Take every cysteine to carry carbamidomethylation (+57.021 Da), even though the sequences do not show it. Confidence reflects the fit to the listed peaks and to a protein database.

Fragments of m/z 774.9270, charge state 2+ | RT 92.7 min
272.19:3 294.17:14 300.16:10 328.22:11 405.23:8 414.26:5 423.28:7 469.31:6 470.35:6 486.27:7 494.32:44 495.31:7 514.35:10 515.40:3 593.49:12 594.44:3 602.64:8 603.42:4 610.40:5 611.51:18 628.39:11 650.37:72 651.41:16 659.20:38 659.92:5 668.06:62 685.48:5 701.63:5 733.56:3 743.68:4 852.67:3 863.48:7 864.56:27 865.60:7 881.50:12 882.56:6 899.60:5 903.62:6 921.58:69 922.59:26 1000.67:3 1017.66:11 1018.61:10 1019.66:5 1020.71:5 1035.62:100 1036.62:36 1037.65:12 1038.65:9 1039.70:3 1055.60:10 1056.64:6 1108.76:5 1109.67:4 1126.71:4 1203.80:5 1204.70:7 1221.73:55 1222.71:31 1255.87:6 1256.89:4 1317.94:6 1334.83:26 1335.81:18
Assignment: TILWNGTLGVAEFK (secure, 99%)
Modifications: none; Elemental formula: C73H113N17O20; Calculated mass: 1547.8348 Da; Share of listed intensity explained: 83%; Bonds covered: 10 of 13; Source protein: Phosphoglycerate kinase (pgk, Q7WZ28); Species: Mesomycoplasma hyopneumoniae; Precursor neutral mass: 1547.839 Da; Order not fixed by the main ion series: T1-I2, T7-L8, F13-K14
Explained peaks:
272.19 3 ?
294.17 14 y2
300.16 10 a3
328.22 11 b3
405.23 8 y3-18
414.26 5 ?
423.28 7 y3
469.31 6 ?
470.35 6 ?
486.27 7 a4
494.32 44 y4
495.31 7 y4+i
514.35 10 b4
515.40 3 b4+i
593.49 12 y5
594.44 3 y5+i
602.64 8 ?
603.42 4 ?
610.40 5 b5-18
611.51 18 y11^2 or b5-17
628.39 11 b5
650.37 72 y6
651.41 16 y6+i
659.20 38 ?
659.92 5 ?
668.06 62 y12^2
685.48 5 b6
701.63 5 ?
733.56 3 ?
743.68 4 ?
852.67 3 ?
863.48 7 ?
864.56 27 y8
865.60 7 y8+i
881.50 12 b8-18
882.56 6 ?
899.60 5 b8
903.62 6 y9-18
921.58 69 y9
922.59 26 y9+i
1000.67 3 ?
1017.66 11 y10-18
1018.61 10 ?
1019.66 5 ?
1020.71 5 ?
1035.62 100 y10
1036.62 36 y10+i
1037.65 12 ?
1038.65 9 ?
1039.70 3 ?
1055.60 10 b10
1056.64 6 b10+i
1108.76 5 b11-18
1109.67 4 ?
1126.71 4 b11
1203.80 5 y11-18
1204.70 7 y11-17
1221.73 55 y11
1222.71 31 y11+i
1255.87 6 b12
1256.89 4 b12+i
1317.94 6 ?
1334.83 26 y12
1335.81 18 y12+i

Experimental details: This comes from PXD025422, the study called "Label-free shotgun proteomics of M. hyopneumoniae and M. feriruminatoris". The study's record names Mesomycoplasma hyopneumoniae 232 and Mycoplasma feriruminatoris. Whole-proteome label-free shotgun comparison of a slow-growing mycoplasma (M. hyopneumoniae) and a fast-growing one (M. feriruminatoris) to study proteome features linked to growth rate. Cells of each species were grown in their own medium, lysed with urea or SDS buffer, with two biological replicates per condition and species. The sample: strain: 232; material: cells; medium: Hayflick medium without glucose with 0.5% sodium pyruvate; time: 48 h growth. Digestion enzyme: trypsin. Fragmentation: CID; instrument: LTQ Orbitrap Velos. Expect fragment mass errors of up to 0.5 m/z.